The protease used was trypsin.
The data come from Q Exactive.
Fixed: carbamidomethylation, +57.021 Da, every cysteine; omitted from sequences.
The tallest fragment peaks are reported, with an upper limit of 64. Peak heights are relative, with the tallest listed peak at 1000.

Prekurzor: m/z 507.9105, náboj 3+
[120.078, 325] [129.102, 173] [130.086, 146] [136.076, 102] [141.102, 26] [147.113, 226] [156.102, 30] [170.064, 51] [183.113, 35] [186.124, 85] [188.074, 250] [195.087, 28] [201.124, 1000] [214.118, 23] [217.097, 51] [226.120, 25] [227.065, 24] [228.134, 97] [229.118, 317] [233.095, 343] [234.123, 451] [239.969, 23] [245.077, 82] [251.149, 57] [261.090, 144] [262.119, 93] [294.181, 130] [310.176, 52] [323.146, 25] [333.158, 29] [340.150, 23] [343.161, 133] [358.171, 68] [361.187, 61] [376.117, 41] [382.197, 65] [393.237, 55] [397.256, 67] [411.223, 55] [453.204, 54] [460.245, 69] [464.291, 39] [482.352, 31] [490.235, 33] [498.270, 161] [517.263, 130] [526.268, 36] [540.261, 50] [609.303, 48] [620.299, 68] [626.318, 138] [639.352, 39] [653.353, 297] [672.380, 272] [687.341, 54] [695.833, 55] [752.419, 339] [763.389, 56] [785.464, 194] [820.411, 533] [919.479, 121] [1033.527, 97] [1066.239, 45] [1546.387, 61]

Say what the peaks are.
y1 = 147.11 | y2 = 294.18 | y4 = 498.27 | y6 = 763.39 | y6++ = 382.20 | y7 = 820.41 | y8 = 919.48 | y8++ = 460.25 | y9 = 1033.53 | y9++ = 517.26 | b2 = 261.09 | b3 = 376.12 | y1-H2O = 129.10 | y1-NH3 = 130.09 | y5-NH3 = 609.30 | a2 = 233.10 | GHQ internal = 323.15 | QGF internal = 333.16 | DIN internal = 343.16

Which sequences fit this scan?
  MEDINVGHQGFFK	99%
Probable co-eluting peptide: NFVLETYK, 2+, precursor 507.27. Ions: b2 = 262.12 | y2 = 310.18 | b3 = 361.19 | y3 = 411.22 | y5 = 653.35 | y6 = 752.42